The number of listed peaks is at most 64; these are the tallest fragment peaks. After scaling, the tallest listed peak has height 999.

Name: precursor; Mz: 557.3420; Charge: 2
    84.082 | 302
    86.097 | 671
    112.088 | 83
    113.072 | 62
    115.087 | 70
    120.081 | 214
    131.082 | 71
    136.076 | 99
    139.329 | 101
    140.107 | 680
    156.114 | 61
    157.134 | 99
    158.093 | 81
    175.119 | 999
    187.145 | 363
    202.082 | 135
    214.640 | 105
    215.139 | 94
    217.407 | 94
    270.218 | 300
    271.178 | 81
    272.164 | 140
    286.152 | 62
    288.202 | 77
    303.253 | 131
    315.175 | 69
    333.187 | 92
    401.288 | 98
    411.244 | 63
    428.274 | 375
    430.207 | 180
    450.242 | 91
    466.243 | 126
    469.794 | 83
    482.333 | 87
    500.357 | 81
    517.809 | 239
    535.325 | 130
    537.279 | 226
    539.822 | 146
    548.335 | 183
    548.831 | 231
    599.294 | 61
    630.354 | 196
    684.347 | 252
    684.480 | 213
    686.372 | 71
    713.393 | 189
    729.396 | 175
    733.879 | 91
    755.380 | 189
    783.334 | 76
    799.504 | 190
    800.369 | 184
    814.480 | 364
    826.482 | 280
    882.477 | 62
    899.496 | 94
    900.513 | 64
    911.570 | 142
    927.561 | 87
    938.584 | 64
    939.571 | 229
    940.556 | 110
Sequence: GTRDK[Propionyl]VLIR [good, 90%]
Modifications: propionylation on K5
Molecular formula: C48H88N16O14
Precursor error: +2.6 ppm
Matched intensity: 39%
Cleavages seen: 6 of 8
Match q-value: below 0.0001
Stretches of unproven order: G1-R3
Peaks accounted for:
    84.082 | 302 (none)
    86.097 | 671 (imm(L/I))
    112.088 | 83 (imm(R-NH3))
    113.072 | 62 (none)
    115.087 | 70 (none)
    120.081 | 214 (none)
    131.082 | 71 (a(2))
    136.076 | 99 (none)
    139.329 | 101 (none)
    140.107 | 680 (none)
    156.114 | 61 (none)
    157.134 | 99 (none)
    158.093 | 81 (y(1)-NH3)
    175.119 | 999 (y(1))
    187.145 | 363 (none)
    202.082 | 135 (none)
    214.640 | 105 (none)
    215.139 | 94 (none)
    217.407 | 94 (none)
    270.218 | 300 (none)
    271.178 | 81 (y(2)-NH3)
    272.164 | 140 (none)
    286.152 | 62 (none)
    288.202 | 77 (y(2))
    303.253 | 131 (none)
    315.175 | 69 (b(3))
    333.187 | 92 (none)
    401.288 | 98 (y(3))
    411.244 | 63 (none)
    428.274 | 375 (none)
    430.207 | 180 (b(4))
    450.242 | 91 (none)
    466.243 | 126 (none)
    469.794 | 83 (y(7)-NH3++)
    482.333 | 87 (none)
    500.357 | 81 (y(4))
    517.809 | 239 (none)
    535.325 | 130 (none)
    537.279 | 226 (none)
    539.822 | 146 (none)
    548.335 | 183 (p-H2O++)
    548.831 | 231 (p-NH3++)
    599.294 | 61 (none)
    630.354 | 196 (none)
    684.347 | 252 (none)
    684.480 | 213 (y(5))
    686.372 | 71 (none)
    713.393 | 189 (b(6))
    729.396 | 175 (none)
    733.879 | 91 (none)
    755.380 | 189 (none)
    783.334 | 76 (none)
    799.504 | 190 (y(6))
    800.369 | 184 (none)
    814.480 | 364 (none)
    826.482 | 280 (b(7))
    882.477 | 62 (none)
    899.496 | 94 (none)
    900.513 | 64 (none)
    911.570 | 142 (a(8))
    927.561 | 87 (none)
    938.584 | 64 (y(7)-NH3)
    939.571 | 229 (b(8))
    940.556 | 110 (none)

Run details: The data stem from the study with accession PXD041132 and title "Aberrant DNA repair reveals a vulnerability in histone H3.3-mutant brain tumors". In terms of species, the sample is from Homo sapiens. Cleavage enzyme: trypsin. Data were collected with HCD fragmentation on Q Exactive HF.